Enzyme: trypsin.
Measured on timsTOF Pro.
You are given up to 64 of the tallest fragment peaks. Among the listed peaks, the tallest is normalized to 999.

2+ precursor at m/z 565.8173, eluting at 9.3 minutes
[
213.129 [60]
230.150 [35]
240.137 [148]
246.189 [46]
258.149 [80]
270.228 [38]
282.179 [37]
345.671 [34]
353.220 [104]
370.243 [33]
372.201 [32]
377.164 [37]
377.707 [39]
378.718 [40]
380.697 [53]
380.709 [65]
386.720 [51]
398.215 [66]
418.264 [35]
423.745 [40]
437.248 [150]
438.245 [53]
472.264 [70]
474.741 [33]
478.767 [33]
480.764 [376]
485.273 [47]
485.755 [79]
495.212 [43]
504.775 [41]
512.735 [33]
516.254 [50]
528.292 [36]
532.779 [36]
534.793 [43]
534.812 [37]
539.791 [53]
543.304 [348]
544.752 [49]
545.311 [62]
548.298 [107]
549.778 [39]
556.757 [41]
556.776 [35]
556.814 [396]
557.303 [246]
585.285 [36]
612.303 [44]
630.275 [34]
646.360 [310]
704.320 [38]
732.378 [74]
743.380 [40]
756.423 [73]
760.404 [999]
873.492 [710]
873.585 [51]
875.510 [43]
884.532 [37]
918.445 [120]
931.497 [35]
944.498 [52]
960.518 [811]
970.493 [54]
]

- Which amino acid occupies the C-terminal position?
  Arginine (R).

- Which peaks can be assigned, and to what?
  a2 at 230.150, b2-H2O at 240.137, b2 at 258.149, b3-H2O at 353.220, y6-NH3^2 at 372.201, y6^2 at 380.709, y7^2 at 437.248, b8^2 at 478.767, y8^2 at 480.764, b4 at 485.273, y4-NH3 at 528.292, y4 at 545.311, precursor-H2O^2 at 556.814, precursor-NH3^2 at 557.303, y5 at 646.360, y6-NH3 at 743.380, y6 at 760.404, y7 at 873.492, y8 at 960.518

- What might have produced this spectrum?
  [Carbamidomethyl]-LSINTQNKR - 85%

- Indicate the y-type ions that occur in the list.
  y4, y5, y6, y7 and y8.